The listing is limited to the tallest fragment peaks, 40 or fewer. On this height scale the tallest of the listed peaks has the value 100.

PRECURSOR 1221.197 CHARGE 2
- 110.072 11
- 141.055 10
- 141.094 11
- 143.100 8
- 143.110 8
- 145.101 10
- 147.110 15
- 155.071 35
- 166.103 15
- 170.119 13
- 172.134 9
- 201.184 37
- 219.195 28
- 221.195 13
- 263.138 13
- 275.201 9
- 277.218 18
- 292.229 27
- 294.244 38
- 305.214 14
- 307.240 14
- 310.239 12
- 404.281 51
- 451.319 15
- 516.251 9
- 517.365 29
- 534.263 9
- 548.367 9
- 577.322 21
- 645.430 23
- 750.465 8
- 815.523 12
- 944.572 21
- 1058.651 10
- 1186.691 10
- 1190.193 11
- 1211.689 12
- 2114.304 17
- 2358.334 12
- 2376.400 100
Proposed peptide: [+304.2054]-VLQGLEIELQSQLSM[+15.9949]K[+304.2054] picked at isotope +1 [90%]
Modified residues: an iTRAQ 8-plex tag on the N-terminus, oxidation on M15 and an iTRAQ 8-plex tag on K16 | Calculated mass: 2439.3868 Da | Matched intensity: 25% | Backbone bonds with an ion: 7 of 15 | Source protein: Keratin, type I cytoskeletal 16 (KRT16, P08779) | Position in protein: 339-354 | Species: Homo sapiens | Measured neutral mass: 2440.379 Da (M+1 peak) | Residues the ladder does not order: G4-L5, I7-E8, L9-M15
Fragment ions: {"305.214": "whole tag", "404.281": "b1", "451.319": "y1", "517.365": "b2", "645.430": "b3", "815.523": "b5", "944.572": "b6", "1186.691": "b8", "1211.689": "prec-H2O++"}

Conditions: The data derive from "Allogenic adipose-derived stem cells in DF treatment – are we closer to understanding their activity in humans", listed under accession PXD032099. The sample was taken from Homo sapiens. Sample details: material: wound scraping; clinical group: neuropathic diabetic foot ulcer. Protein cleavage by trypsin. Instrument of acquisition: Q Exactive. Fragment m/z values are singly charged equivalents where a charge could be assigned, and as recorded otherwise.